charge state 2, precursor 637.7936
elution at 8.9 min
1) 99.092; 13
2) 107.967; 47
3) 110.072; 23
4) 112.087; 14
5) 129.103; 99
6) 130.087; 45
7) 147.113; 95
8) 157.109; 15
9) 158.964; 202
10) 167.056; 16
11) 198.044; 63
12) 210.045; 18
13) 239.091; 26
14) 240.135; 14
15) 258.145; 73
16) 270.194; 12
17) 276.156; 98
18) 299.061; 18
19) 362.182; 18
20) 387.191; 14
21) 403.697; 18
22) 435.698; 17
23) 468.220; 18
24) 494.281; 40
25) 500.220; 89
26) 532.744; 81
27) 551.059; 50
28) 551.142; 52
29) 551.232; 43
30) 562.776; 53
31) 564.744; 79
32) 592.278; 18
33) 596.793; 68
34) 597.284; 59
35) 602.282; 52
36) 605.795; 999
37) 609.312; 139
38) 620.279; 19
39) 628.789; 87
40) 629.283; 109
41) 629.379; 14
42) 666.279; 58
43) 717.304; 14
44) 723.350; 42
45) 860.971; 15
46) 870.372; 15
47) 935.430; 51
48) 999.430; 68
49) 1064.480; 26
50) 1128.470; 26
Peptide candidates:
* RLSHDNM[+15.9949]EEK, probability 0.99
Elemental formula: C50H83N17O20S
Error: +0.4 ppm
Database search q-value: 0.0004
Protein match: Serine/threonine-protein phosphatase 1 regulatory subunit 10 (PPP1R10, Q96QC0)
Location: 449-458
Taxon: Homo sapiens
Residues the ladder does not order: R1-L2, S3-H4
Identified fragments: 110.072 is H immonium, 112.087 is R-NH3 immonium, 129.103 is y1-H2O, 130.087 is y1-NH3, 147.113 is y1, 258.145 is y2-H2O, 270.194 is b2, 276.156 is y2, 362.182 is b6++, 387.191 is y3-H2O, 435.698 is b7++, 494.281 is b4, 500.220 is b8++, 551.232 is y9-NH3++, 564.744 is b9++, 592.278 is b5-NH3, 602.282 is y5-CH4SO, 605.795 is parent-CH4SO++, 609.312 is b5, 628.789 is parent-H2O++, 629.283 is parent-NH3++, 666.279 is y5, 717.304 is y6-CH4SO, 723.350 is b6, 935.430 is b8-CH4SO, 999.430 is b8, 1064.480 is b9-CH4SO, 1128.470 is b9

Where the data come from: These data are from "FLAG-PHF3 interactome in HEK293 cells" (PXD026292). The sample was prepared from Homo sapiens. Recorded for this sample: strain: HEK293T; material: cells (anti-FLAG immunoprecipitate); time: 48 h after transfection. Digestion was done with trypsin. Recorded with HCD fragmentation (instrument: Q Exactive).